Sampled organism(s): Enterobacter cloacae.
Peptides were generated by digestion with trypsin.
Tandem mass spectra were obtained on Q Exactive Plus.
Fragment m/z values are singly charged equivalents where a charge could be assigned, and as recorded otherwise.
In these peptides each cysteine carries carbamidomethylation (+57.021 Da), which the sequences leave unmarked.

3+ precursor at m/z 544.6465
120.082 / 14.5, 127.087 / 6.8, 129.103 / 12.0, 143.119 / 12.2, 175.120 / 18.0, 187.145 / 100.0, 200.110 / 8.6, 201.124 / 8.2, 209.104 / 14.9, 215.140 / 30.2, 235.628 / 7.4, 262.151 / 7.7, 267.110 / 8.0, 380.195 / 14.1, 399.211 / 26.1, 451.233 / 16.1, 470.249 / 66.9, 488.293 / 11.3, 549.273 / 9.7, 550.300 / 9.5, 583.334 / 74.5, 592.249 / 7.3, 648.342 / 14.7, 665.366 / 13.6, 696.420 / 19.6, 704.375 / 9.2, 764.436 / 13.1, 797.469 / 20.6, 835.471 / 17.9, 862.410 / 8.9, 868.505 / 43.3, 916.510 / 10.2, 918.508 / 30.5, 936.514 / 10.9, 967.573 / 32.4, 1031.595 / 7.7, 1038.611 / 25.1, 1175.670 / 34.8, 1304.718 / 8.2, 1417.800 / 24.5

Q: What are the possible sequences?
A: TILEHAVATLLAHSR
P(correct): 99%

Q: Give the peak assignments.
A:
- 175.120: y1
- 187.145: a2
- 200.110: y3++
- 209.104: HA internal
- 215.140: b2
- 235.628: y4++
- 262.151: y2
- 267.110: EH internal
- 380.195: LEH internal
- 399.211: y3
- 451.233: LEHA internal
- 470.249: y4
- 583.334: y5
- 665.366: b6
- 696.420: y6
- 764.436: b7
- 797.469: y7
- 835.471: b8
- 868.505: y8
- 918.508: b9-H2O
- 936.514: b9
- 967.573: y9
- 1031.595: b10-H2O
- 1038.611: y10
- 1175.670: y11
- 1304.718: y12
- 1417.800: y13

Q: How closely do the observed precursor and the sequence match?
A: Error in ppm: +1.3 (calculated m/z 544.6458).

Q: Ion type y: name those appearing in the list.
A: y1, y2, y3, y4, y5, y6, y7, y8, y9, y10, y11, y12 and y13.

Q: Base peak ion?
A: At m/z 187.145 the ion is a2, which denotes the first 2 residues (TI), charge 1+, minus CO.

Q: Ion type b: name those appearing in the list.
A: b2, b6, b7, b8 and b9.